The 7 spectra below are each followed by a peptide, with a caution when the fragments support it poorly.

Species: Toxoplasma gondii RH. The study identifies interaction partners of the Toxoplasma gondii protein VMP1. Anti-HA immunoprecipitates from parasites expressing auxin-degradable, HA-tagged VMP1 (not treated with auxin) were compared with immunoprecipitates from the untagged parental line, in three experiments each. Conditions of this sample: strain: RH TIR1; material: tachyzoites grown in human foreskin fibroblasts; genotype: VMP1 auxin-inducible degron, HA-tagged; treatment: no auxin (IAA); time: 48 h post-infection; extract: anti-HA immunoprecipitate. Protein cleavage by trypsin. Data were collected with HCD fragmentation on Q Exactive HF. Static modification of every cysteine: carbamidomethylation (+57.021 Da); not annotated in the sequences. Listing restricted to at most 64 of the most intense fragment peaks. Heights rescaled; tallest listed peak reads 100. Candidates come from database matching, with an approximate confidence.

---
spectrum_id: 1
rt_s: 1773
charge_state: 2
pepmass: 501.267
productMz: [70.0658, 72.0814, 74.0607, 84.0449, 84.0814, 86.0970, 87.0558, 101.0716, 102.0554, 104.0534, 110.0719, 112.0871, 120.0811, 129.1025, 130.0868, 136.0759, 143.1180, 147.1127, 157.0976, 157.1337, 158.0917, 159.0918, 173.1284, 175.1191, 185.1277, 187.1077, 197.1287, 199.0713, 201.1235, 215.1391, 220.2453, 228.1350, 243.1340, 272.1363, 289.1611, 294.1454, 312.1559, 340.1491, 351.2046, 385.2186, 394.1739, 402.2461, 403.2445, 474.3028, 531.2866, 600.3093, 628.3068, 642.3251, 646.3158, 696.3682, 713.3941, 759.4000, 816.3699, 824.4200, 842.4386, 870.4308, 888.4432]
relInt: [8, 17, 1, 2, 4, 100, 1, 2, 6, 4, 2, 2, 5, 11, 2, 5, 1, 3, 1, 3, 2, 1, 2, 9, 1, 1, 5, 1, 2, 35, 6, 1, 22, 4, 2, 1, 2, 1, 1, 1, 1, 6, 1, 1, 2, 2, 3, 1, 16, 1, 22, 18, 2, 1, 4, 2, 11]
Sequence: IEIS[Formyl]ELNR
Conf.: high
Formula: C42H72N12O16
Neutral mass: 1000.519 Da
Residues the ladder does not order: none
Peak identities:
ion	m/z
y1	175.1191
y2	289.1611
y3	402.2461
y4	531.2866
y5	646.3158
y6	759.4000
y7	888.4432
b2	243.1340
y1-NH3	158.0917
y2-NH3	272.1363
y3-NH3	385.2186
y5-H2O	628.3068
y7-H2O	870.4308
a2	215.1391
internal LN	228.1350
Imm-E-H2O	84.0449
Imm-L/I	86.0970
Imm-N	87.0558
Imm-E	102.0554
Imm-R-NH3	112.0871

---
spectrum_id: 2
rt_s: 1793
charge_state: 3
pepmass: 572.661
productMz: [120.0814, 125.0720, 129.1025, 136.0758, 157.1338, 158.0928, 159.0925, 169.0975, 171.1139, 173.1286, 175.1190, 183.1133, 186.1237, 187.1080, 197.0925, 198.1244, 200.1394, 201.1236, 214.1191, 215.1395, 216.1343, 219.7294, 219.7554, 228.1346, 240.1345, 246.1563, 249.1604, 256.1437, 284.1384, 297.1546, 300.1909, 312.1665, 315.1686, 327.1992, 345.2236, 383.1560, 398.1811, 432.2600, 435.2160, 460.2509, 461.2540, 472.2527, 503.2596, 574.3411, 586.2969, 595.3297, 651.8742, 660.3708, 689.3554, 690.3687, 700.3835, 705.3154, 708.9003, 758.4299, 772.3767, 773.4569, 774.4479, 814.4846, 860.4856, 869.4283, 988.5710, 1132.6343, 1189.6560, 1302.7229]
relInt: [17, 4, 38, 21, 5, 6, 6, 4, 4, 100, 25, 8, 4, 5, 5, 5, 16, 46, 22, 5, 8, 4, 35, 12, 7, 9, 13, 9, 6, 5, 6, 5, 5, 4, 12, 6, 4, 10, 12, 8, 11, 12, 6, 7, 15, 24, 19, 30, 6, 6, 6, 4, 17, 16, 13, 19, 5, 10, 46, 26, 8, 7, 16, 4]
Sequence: SLVNLGGSKSISIS[Formyl]VAR
Conf.: low
Other candidates: SLVNLGGSKSIS[Formyl]ISVAR [very low]
The doubt is over which residue is modified.
Neutral mass: 1714.961 Da
Peak identities (first sequence):
ion	m/z
y1	175.1190
y2	246.1563
y3	345.2236
y4	460.2509
y6	660.3708
y7	773.4569
y8	860.4856
y9	988.5710
y11	1132.6343
y12	1189.6560
y12++	595.3297
y13	1302.7229
y13++	651.8742
y14++	708.9003
y15++	758.4299
b2	201.1236
b3	300.1909
y1-NH3	158.0928
y14-NH3++	700.3835
b2-H2O	183.1133
a2	173.1286
internal LG	171.1139
internal VN-CO	186.1237
internal SK-H2O	198.1244
internal NL-CO	200.1394
internal VN	214.1191
internal SK	216.1343
internal NL	228.1346
internal LGGS	315.1686

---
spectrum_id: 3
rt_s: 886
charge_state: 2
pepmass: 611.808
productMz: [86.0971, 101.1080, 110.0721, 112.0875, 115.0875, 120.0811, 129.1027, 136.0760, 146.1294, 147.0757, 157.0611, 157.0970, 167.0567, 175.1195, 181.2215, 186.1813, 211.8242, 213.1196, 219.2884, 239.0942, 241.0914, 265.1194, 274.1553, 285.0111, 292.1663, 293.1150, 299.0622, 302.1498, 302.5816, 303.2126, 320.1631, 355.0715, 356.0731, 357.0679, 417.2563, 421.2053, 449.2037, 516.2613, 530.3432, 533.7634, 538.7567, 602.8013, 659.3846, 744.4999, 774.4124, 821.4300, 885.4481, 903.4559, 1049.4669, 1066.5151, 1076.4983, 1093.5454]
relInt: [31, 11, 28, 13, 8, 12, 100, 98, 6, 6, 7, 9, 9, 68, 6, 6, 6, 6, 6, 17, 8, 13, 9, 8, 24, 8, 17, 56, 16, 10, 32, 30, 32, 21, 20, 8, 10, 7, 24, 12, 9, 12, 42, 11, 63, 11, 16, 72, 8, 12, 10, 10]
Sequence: K[Formyl]YEDEINKR
Conf.: low
Other candidates: [Formyl]-KYEDEINKR [very low]
The doubt is over which residue is modified.
Neutral mass: 1221.601 Da
Peak identities (first sequence):
ion	m/z
y1	175.1195
y2	303.2126
y3	417.2563
y4	530.3432
y5	659.3846
y6	774.4124
y7	903.4559
y8	1066.5151
y8++	533.7634
b2	320.1631
b3	449.2037
y7-H2O	885.4481
b2-H2O	302.1498
a1	129.1027
a2	292.1663
a3	421.2053
precursor-H2O++	602.8013
internal YE-CO	265.1194
internal YE	293.1150
Imm-L/I	86.0971
Imm-K	101.1080
Imm-R-NH3	112.0875
Imm-Y	136.0760

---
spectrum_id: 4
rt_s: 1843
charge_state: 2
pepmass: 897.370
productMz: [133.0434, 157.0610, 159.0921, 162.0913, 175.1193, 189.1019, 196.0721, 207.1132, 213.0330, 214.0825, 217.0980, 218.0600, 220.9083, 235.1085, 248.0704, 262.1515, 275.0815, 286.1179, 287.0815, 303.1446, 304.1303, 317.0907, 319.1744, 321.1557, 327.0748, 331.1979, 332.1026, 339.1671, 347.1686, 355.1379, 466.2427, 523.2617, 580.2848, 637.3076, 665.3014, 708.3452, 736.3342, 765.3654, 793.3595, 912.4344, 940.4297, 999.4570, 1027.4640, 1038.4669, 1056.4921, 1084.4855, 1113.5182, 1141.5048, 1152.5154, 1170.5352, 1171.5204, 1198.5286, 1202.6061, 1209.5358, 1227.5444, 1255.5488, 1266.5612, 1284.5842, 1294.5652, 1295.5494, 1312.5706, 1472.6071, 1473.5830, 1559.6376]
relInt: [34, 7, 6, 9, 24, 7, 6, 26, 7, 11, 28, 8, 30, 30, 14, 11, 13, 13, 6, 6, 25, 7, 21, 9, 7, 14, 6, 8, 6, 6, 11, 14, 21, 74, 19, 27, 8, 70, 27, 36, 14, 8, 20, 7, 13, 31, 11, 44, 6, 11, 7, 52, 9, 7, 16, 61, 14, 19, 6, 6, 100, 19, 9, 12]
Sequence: FSSCGGGGGS[Formyl]FGAGGGFGSR
Conf.: high
Formula: C74H104N24O27S
Neutral mass: 1792.725 Da
Residues the ladder does not order: F1-S2
Peak identities:
ion	m/z
y1	175.1193
y2	262.1515
y3	319.1744
y4	466.2427
y5	523.2617
y6	580.2848
y7	637.3076
y8	708.3452
y9	765.3654
y10	912.4344
y11	1027.4640
y12	1084.4855
y13	1141.5048
y14	1198.5286
y15	1255.5488
y16	1312.5706
y17	1472.6071
y18	1559.6376
b2	235.1085
y16-H2O	1294.5652
y16-NH3	1295.5494
b2-H2O	217.0980
b3-H2O	304.1303
a2	207.1132
internal CG	218.0600
internal SC	248.0704
internal CGG	275.0815
internal CGGG	332.1026
Imm-C(cam)	133.0434

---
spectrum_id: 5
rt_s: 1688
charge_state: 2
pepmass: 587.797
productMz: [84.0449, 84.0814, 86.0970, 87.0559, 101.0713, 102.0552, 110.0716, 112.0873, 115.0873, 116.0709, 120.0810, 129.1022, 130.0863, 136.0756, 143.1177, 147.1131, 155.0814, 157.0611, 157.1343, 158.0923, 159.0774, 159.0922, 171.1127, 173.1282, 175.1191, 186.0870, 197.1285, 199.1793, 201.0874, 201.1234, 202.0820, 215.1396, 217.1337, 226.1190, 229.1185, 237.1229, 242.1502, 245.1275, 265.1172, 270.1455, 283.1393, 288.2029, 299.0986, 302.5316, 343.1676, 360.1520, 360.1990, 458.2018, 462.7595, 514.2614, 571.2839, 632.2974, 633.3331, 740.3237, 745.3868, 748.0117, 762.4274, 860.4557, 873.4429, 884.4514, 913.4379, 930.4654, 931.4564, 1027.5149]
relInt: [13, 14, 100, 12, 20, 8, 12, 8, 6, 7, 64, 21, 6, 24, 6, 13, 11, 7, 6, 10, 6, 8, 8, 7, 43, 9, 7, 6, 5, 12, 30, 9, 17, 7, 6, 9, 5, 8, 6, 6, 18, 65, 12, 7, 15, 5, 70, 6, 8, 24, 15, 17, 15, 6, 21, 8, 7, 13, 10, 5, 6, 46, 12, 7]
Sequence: FPGQLNS[Formyl]DLR
Conf.: high
Formula: C51H79N15O17
Neutral mass: 1173.579 Da
Residues the ladder does not order: N6-D8
Peak identities:
ion	m/z
y1	175.1191
y2	288.2029
y5	632.2974
y6	745.3868
y7	873.4429
y8	930.4654
y9	1027.5149
y9++	514.2614
b2	245.1275
y1-NH3	158.0923
y8-NH3	913.4379
a2	217.1337
internal PG	155.0814
internal GQ	186.0870
internal DL-CO	201.1234
internal DL	229.1185
internal QL	242.1502
internal PGQ	283.1393
Imm-Q-NH3	84.0449
Imm-L/I	86.0970
Imm-N	87.0559
Imm-Q	101.0713
Imm-R-NH3	112.0873
Imm-F	120.0810

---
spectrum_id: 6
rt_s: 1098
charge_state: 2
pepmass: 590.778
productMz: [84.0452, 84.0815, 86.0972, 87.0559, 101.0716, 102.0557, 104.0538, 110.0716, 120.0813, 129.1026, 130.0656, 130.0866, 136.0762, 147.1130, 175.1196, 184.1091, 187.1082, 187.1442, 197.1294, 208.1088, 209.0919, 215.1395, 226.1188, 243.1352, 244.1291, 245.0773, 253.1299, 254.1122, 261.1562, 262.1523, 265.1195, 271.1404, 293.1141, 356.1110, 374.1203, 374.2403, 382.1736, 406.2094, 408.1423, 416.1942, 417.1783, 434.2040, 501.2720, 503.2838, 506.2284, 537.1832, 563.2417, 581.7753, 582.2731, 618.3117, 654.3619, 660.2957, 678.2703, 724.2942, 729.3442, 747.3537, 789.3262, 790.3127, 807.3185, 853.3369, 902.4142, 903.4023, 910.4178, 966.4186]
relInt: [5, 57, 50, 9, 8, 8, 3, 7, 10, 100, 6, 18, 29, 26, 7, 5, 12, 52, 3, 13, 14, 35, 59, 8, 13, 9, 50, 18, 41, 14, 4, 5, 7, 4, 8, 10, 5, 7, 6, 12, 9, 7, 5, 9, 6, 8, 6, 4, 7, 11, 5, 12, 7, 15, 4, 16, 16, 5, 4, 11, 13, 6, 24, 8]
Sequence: [Formyl]-NKYEDEINK
Conf.: high
Formula: C50H77N13O20
Neutral mass: 1179.541 Da
Residues the ladder does not order: N1-K2
Peak identities:
ion	m/z
y1	147.1130
y2	261.1562
y3	374.2403
y4	503.2838
y5	618.3117
y6	747.3537
y7	910.4178
b2	271.1404
b3	434.2040
b4	563.2417
b5	678.2703
b6	807.3185
y1-H2O	129.1026
y1-NH3	130.0866
y2-NH3	244.1291
y6-H2O	729.3442
b2-H2O	253.1299
b2-NH3	254.1122
b3-H2O	416.1942
b3-NH3	417.1783
a3	406.2094
precursor-H2O++	581.7753
internal EI-CO	215.1395
internal EI	243.1352
internal ED	245.0773
internal YE-CO	265.1195
internal YE	293.1141
internal EDE-H2O	356.1110
internal EDE	374.1203
internal YED	408.1423
internal YEDE	537.1832
Imm-E-H2O	84.0452
Imm-K-NH3	84.0815
Imm-L/I	86.0972
Imm-N	87.0559
Imm-E	102.0557
Imm-Y	136.0762

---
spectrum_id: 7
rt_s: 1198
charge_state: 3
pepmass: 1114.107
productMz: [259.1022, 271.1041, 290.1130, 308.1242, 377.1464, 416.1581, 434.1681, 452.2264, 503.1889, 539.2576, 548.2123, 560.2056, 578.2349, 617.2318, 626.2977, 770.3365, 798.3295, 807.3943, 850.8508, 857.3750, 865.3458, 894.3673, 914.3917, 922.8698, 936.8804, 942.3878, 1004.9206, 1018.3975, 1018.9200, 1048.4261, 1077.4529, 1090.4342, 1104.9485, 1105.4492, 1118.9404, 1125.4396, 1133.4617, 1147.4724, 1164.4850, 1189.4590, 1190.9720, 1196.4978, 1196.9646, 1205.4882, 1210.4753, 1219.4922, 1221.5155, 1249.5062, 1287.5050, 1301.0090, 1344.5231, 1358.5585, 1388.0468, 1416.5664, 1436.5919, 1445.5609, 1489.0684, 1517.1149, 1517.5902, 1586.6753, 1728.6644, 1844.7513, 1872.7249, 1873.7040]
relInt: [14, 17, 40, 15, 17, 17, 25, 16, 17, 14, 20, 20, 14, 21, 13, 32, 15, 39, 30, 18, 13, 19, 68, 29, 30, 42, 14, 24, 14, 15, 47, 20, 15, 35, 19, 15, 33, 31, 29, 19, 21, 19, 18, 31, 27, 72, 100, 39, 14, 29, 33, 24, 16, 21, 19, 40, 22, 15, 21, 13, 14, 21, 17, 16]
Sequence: GSYGSGGSSYGS[Formyl]GGGSYGSGGGGGGHGSYGSGSSSGGYR
Conf.: very low
Other candidates: GSYGSGGSSYGSGGGS[Formyl]YGSGGGGGGHGSYGSGSSSGGYR [very low]; GSYGSGGSSYGSGGGSYGS[Formyl]GGGGGGHGSYGSGSSSGGYR [very low]
The doubt is over which residue is modified.
Neutral mass: 3339.299 Da
Peak identities (first sequence):
ion	m/z
y4	452.2264
y5	539.2576
y6	626.2977
y8	770.3365
y9	857.3750
y10	914.3917
y11	1077.4529
y12	1164.4850
y13	1221.5155
y14	1358.5585
y18	1586.6753
y20++	850.8508
y21++	894.3673
y22	1844.7513
y22++	922.8698
y26++	1104.9485
y27++	1133.4617
y28++	1190.9720
y29++	1219.4922
y30++	1301.0090
y31++	1344.5231
y32++	1388.0468
y33++	1416.5664
y36++	1517.1149
b3	308.1242
b14	1189.4590
y12-NH3	1147.4724
y29-H2O++	1210.4753
b3-H2O	290.1130
b5-H2O	434.1681
b7-H2O	548.2123
internal GSGG	259.1022
y26++ 13C	1105.4492